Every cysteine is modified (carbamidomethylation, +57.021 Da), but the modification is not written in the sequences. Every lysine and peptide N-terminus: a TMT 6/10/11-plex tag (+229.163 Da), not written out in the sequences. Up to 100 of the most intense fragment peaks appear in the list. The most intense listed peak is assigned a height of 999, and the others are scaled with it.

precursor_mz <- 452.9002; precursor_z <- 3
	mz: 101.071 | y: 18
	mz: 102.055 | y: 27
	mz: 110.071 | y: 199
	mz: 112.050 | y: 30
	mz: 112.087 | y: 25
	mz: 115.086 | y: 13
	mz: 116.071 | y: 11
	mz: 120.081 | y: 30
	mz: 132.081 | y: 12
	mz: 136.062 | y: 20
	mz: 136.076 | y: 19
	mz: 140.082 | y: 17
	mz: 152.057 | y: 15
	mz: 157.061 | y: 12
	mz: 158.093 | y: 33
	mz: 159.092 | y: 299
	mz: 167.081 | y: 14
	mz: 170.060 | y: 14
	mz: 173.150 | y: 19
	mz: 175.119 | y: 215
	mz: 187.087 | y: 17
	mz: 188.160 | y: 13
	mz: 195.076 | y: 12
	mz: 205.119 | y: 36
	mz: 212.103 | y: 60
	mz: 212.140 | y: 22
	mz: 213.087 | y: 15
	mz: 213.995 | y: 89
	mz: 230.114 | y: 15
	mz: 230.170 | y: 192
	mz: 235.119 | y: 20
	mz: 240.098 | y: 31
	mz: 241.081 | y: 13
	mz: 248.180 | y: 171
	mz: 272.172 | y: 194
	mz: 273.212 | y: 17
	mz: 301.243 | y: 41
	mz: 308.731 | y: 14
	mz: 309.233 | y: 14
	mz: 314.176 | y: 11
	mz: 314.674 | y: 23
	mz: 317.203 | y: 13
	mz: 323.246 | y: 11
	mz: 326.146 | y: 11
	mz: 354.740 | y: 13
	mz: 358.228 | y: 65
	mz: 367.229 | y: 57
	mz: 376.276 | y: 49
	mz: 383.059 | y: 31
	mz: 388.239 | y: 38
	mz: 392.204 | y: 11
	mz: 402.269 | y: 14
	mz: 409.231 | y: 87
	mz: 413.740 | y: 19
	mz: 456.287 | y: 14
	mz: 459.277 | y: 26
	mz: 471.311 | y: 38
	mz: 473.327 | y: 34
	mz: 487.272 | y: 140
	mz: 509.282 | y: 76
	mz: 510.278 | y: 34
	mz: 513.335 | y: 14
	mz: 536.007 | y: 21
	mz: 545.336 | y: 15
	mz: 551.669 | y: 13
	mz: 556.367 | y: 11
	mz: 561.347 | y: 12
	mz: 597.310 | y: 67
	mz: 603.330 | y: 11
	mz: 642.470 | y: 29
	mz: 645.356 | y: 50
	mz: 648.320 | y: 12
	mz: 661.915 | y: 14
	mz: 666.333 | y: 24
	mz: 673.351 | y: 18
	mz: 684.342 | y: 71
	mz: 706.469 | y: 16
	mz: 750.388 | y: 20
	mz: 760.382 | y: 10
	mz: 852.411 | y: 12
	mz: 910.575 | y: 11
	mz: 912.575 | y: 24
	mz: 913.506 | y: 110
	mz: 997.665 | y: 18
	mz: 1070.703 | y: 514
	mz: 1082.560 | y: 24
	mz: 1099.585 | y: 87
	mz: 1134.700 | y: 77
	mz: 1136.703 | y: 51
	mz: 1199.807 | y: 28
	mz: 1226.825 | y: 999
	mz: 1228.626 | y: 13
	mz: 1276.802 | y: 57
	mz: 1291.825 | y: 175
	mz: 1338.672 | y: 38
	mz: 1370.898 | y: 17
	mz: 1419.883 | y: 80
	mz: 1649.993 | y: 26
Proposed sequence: QEWSSTHPR
Reliability: 0.99
Mods: only the fixed ones | Elemental formula: C56[13C]4H90N17[15N]O18 | Theoretical neutral mass: 1355.6785 Da | Error: +0.2 ppm | Matched intensity: 33% | Backbone bonds with an ion: 8 of 8 | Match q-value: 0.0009 | Protein's organism: Homo sapiens | Order not shown by the fragments: none
Fragment annotation: 101.071 imm Q | 102.055 imm E | 110.071 imm H | 112.087 imm R-NH3 | 158.093 y(1)-NH3 | 159.092 imm W | 175.119 y(1) | 205.119 y(3)^2 | 230.170 cleaved tag | 272.172 y(2) | 326.146 internal-STH | 358.228 b(1) | 392.204 y(3)-NH3 | 409.231 y(3) | 459.277 a(2) | 487.272 b(2) | 510.278 y(4) | 597.310 y(5) | 645.356 a(3) | 666.333 y(6)-H2O | 673.351 b(3) | 684.342 y(6) | 760.382 b(4) | 852.411 y(7)-H2O

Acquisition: Taxonomy: Homo sapiens. The sample: material: esophageal biopsy; multiplexed: Barrett's esophagus, paired adjacent normal and non-Barrett's control biopsies. Peptides were produced with trypsin as the protease. Run on Q Exactive HF-X. Peaks come from MaxQuant's processed lists, in which most multiply charged fragments are given as 1+.